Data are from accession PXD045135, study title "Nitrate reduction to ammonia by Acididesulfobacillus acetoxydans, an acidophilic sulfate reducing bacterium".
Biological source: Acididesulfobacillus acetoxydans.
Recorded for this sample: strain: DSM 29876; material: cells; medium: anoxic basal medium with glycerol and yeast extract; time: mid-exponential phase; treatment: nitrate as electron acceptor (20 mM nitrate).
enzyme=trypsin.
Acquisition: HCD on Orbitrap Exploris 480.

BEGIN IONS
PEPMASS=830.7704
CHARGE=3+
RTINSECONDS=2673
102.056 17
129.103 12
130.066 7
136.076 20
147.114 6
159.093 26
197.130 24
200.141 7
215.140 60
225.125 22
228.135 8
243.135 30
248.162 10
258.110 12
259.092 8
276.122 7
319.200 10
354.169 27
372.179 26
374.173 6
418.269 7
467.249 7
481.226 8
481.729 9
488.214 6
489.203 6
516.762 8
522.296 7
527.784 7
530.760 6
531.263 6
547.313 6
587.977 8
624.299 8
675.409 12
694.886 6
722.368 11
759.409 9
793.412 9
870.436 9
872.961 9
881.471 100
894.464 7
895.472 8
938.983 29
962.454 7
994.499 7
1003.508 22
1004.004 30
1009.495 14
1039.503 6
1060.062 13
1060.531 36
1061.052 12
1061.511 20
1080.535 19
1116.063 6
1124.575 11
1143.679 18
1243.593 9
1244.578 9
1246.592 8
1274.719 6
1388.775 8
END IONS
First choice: QVATAVGDGALAAVQVEKYLTEQE - 60%; alternatively none of these - 40%
Peak assignments:
y2: 276.122
y8: 1039.503
b2: 228.135
b10: 870.436
y2-H2O: 258.110
y2-NH3: 259.092
a2: 200.141
imm E: 102.056
imm Y: 136.076
Looks chimeric with: EIELEDPFENMGAQLVKEVATK, 3+, precursor 830.76. Ions: y1 147.114, b2 243.135, y2 248.162, y3 319.200, b3 372.179, y4 418.269, y5 547.313, y11 1143.679, y12 1274.719